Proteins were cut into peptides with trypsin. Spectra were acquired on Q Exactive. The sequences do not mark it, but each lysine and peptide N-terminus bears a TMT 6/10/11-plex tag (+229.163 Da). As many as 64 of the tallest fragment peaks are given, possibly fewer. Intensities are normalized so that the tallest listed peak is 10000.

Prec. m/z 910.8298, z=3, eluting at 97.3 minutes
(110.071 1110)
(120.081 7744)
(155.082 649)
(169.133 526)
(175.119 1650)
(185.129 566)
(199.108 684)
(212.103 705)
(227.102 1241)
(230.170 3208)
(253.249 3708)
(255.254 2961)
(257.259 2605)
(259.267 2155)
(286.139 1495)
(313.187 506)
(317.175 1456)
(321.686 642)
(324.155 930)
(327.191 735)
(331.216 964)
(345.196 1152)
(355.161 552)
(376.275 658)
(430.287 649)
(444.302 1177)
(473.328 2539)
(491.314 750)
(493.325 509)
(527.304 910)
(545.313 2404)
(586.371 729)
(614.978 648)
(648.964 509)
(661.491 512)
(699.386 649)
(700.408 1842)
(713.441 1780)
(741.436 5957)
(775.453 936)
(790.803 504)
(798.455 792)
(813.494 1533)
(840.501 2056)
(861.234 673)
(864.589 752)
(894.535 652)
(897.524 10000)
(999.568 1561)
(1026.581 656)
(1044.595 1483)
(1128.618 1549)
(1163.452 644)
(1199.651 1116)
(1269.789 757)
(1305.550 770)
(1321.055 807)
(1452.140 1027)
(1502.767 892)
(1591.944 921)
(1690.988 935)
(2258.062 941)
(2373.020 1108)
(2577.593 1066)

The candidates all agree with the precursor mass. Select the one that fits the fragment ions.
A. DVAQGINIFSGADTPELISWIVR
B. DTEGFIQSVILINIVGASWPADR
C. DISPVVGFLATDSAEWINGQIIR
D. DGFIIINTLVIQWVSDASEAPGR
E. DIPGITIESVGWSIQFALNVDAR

Candidate C.

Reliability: very high, 99%
Peak assignments:
mz,ion
120.081,imm(F)
175.119,y1
185.129,internal-LA
230.170,intact tag
345.196,b1
430.287,a2
527.304,b3-H2O
545.313,b3
586.371,y5
700.408,y6
713.441,a5
741.436,b5
813.494,y7
840.501,b6
897.524,b7
999.568,y8
1026.581,b8-H2O
1044.595,b8
1128.618,y9
1199.651,y10
1502.767,y13